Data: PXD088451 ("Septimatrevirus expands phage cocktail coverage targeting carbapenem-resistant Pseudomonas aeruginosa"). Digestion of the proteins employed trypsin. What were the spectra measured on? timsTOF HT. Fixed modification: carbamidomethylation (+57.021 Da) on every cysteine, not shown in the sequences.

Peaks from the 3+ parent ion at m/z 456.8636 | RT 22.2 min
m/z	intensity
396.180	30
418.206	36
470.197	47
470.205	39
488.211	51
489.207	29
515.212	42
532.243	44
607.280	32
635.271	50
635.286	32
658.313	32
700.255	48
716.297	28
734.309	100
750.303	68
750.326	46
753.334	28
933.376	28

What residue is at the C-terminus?
Residue: arginine (R).

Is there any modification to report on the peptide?
Modifications to report: none.

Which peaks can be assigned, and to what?
* 418.206 = y3
* 470.197 = b4-H2O
* 488.211 = b4
* 515.212 = y4-NH3
* 532.243 = y4
* 607.280 = a5
* 635.271 = b5
* 716.297 = y6-H2O
* 734.309 = y6
* 750.303 = b6
* 933.376 = b8-H2O

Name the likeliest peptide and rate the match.
RDESFDSNQDR
Estimated confidence: 99%
Alternatives: -

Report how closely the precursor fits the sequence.
Calculated m/z 456.8640 implies an error of -0.9 ppm.

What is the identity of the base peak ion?
The annotation at m/z 734.309 is y6, which stands for the last 6 residues (DSNQDR), charge 1+.

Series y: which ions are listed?
y3, y4 and y6.

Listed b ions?
b4, b5 and b6.